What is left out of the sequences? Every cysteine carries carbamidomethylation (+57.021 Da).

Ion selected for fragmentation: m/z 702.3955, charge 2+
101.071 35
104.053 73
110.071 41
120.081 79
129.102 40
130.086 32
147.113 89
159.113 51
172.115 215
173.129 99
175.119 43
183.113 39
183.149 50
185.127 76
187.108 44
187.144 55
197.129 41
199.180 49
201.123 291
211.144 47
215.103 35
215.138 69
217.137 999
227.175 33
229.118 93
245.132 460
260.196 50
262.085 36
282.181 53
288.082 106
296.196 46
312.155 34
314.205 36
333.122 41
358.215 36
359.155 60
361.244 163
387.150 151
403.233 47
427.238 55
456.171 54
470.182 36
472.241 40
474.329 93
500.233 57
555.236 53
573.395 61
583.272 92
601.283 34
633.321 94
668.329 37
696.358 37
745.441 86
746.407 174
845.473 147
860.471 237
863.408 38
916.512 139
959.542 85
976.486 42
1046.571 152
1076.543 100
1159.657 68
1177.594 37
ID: MIISVN[Deamidated]GDVITIK
ID confidence: 99%
Modifications: deamidation on N6
Elemental formula: C62H110N14O20S
Monoisotopic mass: 1402.7742 Da
Backbone bonds with an ion: 10 of 12
Protein match: Fatty acid-binding protein, adipocyte (FABP4, P15090)
Residues: 41-53
Organism: Homo sapiens
Neutral mass: 1402.776 Da
Order not shown by the fragments: M1-I2, G7-D8
Explained peaks:
101.071 35 none
104.053 73 imm M
110.071 41 none
120.081 79 none
129.102 40 y1-H2O
130.086 32 y1-NH3
147.113 89 y1
159.113 51 int. SV-CO
172.115 215 none
173.129 99 int. IS-CO
175.119 43 none
183.113 39 int. IS-H2O
183.149 50 none
185.127 76 none
187.108 44 int. SV
187.144 55 int. IT-CO
197.129 41 int. IT-H2O
199.180 49 int. II-CO
201.123 291 int. IS
211.144 47 none
215.103 35 int. VN[Deamidated]
215.138 69 int. IT
217.137 999 a2
227.175 33 int. II
229.118 93 none
245.132 460 b2
260.196 50 y2
262.085 36 none
282.181 53 none
288.082 106 int. N[Deamidated]GD
296.196 46 int. IIS-H2O
312.155 34 none
314.205 36 int. IIS
333.122 41 none
358.215 36 b3
359.155 60 int. SVN[Deamidated]G
361.244 163 y3
387.150 151 int. VN[Deamidated]GD
403.233 47 none
427.238 55 b4-H2O
456.171 54 none
470.182 36 none
472.241 40 none
474.329 93 y4
500.233 57 none
555.236 53 none
573.395 61 y5
583.272 92 none
601.283 34 none
633.321 94 none
668.329 37 none
696.358 37 none
745.441 86 y7
746.407 174 none
845.473 147 none
860.471 237 y8
863.408 38 none
916.512 139 none
959.542 85 y9
976.486 42 none
1046.571 152 y10
1076.543 100 none
1159.657 68 y11
1177.594 37 none

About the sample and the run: Taxon: Homo sapiens. Sample conditions: material: breast tumour tissue (FFPE) spiked with super-SILAC mix. Fragmented using HCD.